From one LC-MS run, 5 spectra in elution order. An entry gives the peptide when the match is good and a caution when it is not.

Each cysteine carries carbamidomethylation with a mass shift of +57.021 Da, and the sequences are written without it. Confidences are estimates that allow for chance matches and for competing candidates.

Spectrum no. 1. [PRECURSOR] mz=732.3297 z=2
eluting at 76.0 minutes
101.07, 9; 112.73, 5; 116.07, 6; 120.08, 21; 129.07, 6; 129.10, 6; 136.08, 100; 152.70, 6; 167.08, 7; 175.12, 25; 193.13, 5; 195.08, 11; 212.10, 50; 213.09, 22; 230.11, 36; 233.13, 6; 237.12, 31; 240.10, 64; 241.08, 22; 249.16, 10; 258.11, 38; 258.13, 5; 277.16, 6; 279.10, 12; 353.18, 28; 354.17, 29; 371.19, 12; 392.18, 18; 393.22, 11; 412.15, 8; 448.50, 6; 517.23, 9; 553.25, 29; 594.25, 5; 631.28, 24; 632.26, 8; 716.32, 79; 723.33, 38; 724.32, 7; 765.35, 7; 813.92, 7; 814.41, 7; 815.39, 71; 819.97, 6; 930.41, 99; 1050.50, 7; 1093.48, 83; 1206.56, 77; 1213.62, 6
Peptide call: QELYDVYCFAR (fairly confident, 90%)
Share of listed intensity explained: 80%; Protein match: Neurocan core protein (NCAN, O14594); Position in protein: 246-256; Taxon: Homo sapiens; Measured neutral mass: 1462.645 Da
What each peak is: 101.07 a1, 120.08 imm F, 136.08 imm Y, 175.12 y1, 230.11 a2, 240.10 b2-H2O, 241.08 b2-NH3, 249.16 internal-LY-CO, 258.11 b2, 277.16 internal-LY, 279.10 internal-YD, 353.18 b3-H2O, 354.17 b3-NH3, 371.19 b3, 392.18 internal-LYD, 393.22 y3, 517.23 b4-NH3, 553.25 y4, 631.28 b5-H2O, 632.26 b5-NH3, 716.32 y5, 723.33 precursor-H2O++, 815.39 y6, 930.41 y7, 1093.48 y8, 1206.56 y9

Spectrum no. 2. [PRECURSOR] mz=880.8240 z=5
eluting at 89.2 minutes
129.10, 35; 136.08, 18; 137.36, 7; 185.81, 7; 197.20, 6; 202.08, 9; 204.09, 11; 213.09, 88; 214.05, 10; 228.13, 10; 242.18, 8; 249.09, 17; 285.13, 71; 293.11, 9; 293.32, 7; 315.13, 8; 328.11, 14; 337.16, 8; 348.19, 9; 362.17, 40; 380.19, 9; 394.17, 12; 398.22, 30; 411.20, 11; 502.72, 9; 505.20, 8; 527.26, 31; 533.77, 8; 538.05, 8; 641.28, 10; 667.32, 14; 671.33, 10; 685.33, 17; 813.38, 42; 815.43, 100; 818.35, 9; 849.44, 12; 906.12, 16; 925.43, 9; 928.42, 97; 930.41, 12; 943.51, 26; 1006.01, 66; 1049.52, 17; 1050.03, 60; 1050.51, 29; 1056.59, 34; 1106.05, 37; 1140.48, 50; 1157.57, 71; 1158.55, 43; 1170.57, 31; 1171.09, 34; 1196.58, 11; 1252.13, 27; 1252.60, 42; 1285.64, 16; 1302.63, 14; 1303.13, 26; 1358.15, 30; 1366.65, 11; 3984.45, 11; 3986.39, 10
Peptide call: FHIESAQDPDVGANSVQTYELSPSEHFELDLKPLQENSK selected as M+1 (tentative, 40%) / FHIESAQDPDVGAN(deam)SVQTYELSPSEHFELDLKPLQENSK (doubtful, 35%) / FHIESAQDPDVGANSVQ(deam)TYELSPSEHFELDLKPLQENSK (doubtful, 10%)
Protein match: Protocadherin alpha-C2 (PCDHAC2, Q9Y5I4); Position in protein: 167-205; Taxon: Homo sapiens; Measured neutral mass: 4399.084 Da (M+1 peak)
What each peak is (top candidate): 129.10 y1-H2O, 136.08 imm Y, 202.08 internal-NS, 213.09 internal-DP, 228.13 internal-VQ, 242.18 internal-LK, 285.13 b2, 315.13 internal-AQD, 328.11 internal-DPD, 348.19 y3, 398.22 b3, 527.26 b4, 667.32 b6-H2O, 685.33 b6, 813.38 b7, 815.43 y7, 849.44 y14++, 928.42 b8, 943.51 y8, 1006.01 y17++, 1049.52 y18++, 1050.03 y18++ iso1, 1056.59 y9, 1106.05 y19++, 1140.48 b10, 1170.57 y20++, 1252.13 y21++, 1302.63 y22++, 1303.13 y22++ iso1, 1358.15 y23-NH3++, 1366.65 y23++

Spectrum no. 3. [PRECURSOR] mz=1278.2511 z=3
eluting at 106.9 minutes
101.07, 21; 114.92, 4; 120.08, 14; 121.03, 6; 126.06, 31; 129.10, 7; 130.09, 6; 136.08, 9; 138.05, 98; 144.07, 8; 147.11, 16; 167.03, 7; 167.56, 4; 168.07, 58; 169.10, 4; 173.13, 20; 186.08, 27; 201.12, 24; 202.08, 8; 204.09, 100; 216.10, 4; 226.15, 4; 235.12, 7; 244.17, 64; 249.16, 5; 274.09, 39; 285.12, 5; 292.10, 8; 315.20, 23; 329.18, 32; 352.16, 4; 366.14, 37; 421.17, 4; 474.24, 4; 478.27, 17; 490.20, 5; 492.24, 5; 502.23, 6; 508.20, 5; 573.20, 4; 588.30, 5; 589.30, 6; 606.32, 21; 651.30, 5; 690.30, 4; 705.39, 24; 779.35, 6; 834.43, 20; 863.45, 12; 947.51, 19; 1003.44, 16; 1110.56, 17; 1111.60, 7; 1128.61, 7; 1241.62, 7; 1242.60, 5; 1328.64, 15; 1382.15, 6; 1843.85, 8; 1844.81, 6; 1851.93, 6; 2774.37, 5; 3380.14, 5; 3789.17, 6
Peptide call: SIQYTDAGEYICTASNTIGQDSQSMYLEVQYAPK selected as M+1 (fairly confident, 90%)
Share of listed intensity explained: 41%; Protein match: Neural cell adhesion molecule 1 (NCAM1, P13591); Position in protein: 384-417; Taxon: Homo sapiens; Measured neutral mass: 3831.731 Da (M+1 peak)
What each peak is: 101.07 imm Q, 129.10 y1-H2O, 130.09 y1-NH3, 136.08 imm Y, 147.11 y1, 173.13 a2, 201.12 b2, 226.15 y2-H2O, 244.17 y2, 315.20 y3, 329.18 b3, 421.17 internal-AGEY, 474.24 b4-H2O, 478.27 y4, 492.24 b4, 508.20 internal-QYTD, 589.30 y5-NH3, 606.32 y5, 690.30 b6-H2O, 705.39 y6, 779.35 b7, 834.43 y7, 947.51 y8, 1110.56 y9, 1241.62 y10, 1328.64 y11, 1843.85 y16

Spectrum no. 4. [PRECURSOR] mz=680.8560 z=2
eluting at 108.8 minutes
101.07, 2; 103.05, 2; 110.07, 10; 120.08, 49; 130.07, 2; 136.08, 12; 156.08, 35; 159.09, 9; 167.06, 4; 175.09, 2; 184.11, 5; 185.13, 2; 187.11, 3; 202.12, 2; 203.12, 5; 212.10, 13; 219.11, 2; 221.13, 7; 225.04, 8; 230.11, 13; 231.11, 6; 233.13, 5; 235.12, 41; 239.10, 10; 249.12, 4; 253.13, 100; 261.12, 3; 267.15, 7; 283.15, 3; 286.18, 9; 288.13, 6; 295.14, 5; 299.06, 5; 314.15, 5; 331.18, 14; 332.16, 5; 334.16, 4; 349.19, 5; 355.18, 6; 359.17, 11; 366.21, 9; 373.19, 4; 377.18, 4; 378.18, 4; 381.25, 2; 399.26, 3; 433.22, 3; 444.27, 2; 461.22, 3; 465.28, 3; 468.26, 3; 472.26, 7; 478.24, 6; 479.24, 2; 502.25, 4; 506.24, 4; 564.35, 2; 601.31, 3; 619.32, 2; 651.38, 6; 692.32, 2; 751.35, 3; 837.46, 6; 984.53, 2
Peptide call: AGTFFWSVVIPH (confident, 99%)
Share of listed intensity explained: 74%; Protein match: Autotaxin (ENPP2, Q13822); Position in protein: 271-282; Taxon: Homo sapiens; Measured neutral mass: 1359.697 Da
What each peak is: 101.07 a2, 110.07 imm H, 120.08 imm F, 156.08 y1, 159.09 imm W, 187.11 internal-SV, 202.12 a3, 212.10 b3-H2O, 221.13 internal-TF-CO, 230.11 b3, 231.11 internal-TF-H2O, 235.12 y2-H2O, 249.12 internal-TF, 253.13 y2, 267.15 internal-FF-CO, 286.18 internal-SVV, 295.14 internal-FF, 334.16 internal-FW, 349.19 a4, 355.18 internal-WSV-H2O, 359.17 b4-H2O, 366.21 y3, 373.19 internal-WSV, 377.18 b4, 399.26 internal-SVVI, 465.28 y4, 472.26 internal-WSVV, 506.24 b5-H2O, 564.35 y5, 651.38 y6, 692.32 b6-H2O, 837.46 y7, 984.53 y8

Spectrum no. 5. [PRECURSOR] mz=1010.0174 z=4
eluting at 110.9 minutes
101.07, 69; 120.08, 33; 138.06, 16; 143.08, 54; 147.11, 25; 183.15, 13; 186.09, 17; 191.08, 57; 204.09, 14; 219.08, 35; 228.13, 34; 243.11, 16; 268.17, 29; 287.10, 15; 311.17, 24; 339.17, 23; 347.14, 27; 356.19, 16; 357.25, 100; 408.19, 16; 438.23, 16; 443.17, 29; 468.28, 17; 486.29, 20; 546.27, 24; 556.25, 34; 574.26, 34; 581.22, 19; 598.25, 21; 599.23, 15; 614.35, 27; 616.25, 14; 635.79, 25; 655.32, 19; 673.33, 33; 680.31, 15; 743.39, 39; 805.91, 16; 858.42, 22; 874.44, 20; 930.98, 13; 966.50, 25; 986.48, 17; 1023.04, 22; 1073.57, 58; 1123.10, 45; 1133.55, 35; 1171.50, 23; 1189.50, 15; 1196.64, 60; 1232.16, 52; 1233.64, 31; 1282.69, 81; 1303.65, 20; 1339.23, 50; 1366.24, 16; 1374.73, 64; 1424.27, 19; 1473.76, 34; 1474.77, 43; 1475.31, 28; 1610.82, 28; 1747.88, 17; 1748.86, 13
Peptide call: SMQGGLVGNDETVALTAFVTIALHHGLAVFQDEGAEPLK selected as M+1 (fairly confident, 90%)
Share of listed intensity explained: 80%; Measured neutral mass: 4036.040 Da (M+1 peak)
What each peak is: 101.07 imm Q, 120.08 imm F, 147.11 y1, 186.09 internal-QG, 191.08 a2, 219.08 b2, 228.13 internal-GGL, 243.11 internal-QGG, 287.10 internal-GND, 347.14 b3, 356.19 internal-QGGL, 357.25 y3, 443.17 b5-H2O, 468.28 y4-H2O, 486.29 y4, 546.27 a6, 556.25 b6-H2O, 574.26 b6, 614.35 y6, 655.32 b7-H2O, 673.33 b7, 743.39 y7, 805.91 y15++, 858.42 y8, 874.44 y16++, 930.98 y17++, 966.50 y18++, 986.48 y9, 1023.04 y19++, 1073.57 y20++, 1123.10 y21++, 1133.55 y10, 1171.50 b12-H2O, 1189.50 b12, 1196.64 y22++, 1232.16 y23++, 1282.69 y24++, 1303.65 y12, 1339.23 y25++, 1366.24 y26-NH3++, 1374.73 y26++, 1424.27 y27++, 1473.76 y14, 1474.77 y14 iso1, 1610.82 y15, 1747.88 y16

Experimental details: The biological source of the sample is Homo sapiens. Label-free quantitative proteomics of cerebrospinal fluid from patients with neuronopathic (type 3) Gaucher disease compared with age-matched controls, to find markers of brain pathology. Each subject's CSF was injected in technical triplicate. The sample: material: cerebrospinal fluid; method: label-free nanoLC-MS/MS, Q Exactive DDA Top12. The fragmentation method was HCD.